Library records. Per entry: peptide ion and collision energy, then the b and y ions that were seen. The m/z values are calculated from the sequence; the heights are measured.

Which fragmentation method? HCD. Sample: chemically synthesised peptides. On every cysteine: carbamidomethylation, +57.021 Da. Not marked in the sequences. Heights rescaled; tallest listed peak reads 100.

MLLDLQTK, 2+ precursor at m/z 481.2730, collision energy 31
147.113 15 y1
245.132 41 b2
248.160 17 y2
376.219 14 y3
415.753 1 y7²⁺
473.243 9 b4
489.303 33 y4
586.327 5 b5
604.330 33 y5
714.385 10 b6
717.414 100 y6
830.498 23 y7

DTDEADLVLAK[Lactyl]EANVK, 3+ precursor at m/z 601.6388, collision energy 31
147.113 29 y1
217.082 7 b2
246.181 13 y2
332.109 1 b3
360.224 8 y3
380.714 3 y6²⁺
416.232 5 y7²⁺
431.261 14 y4
461.151 2 b4
472.774 5 y8²⁺
532.189 8 b5
560.304 25 y5
647.216 8 b6
736.404 1 y13²⁺
760.300 11 b7
760.420 22 y6
793.917 2 y14²⁺
831.457 100 y7
844.441 1 y15²⁺
859.368 6 b8
944.541 20 y8
972.452 4 b9
1043.609 3 y9
1271.721 2 y11

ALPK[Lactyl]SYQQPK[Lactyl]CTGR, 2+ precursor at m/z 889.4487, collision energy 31
175.119 100 y1
185.128 22 b2
232.140 20 y2
333.188 17 y3
482.297 1 b4
523.756 1 y8²⁺
543.285 2 b9²⁺
648.804 2 y10²⁺
732.393 3 b6
797.388 4 y12²⁺
853.930 10 y13²⁺
1285.679 2 b10
1296.600 3 y10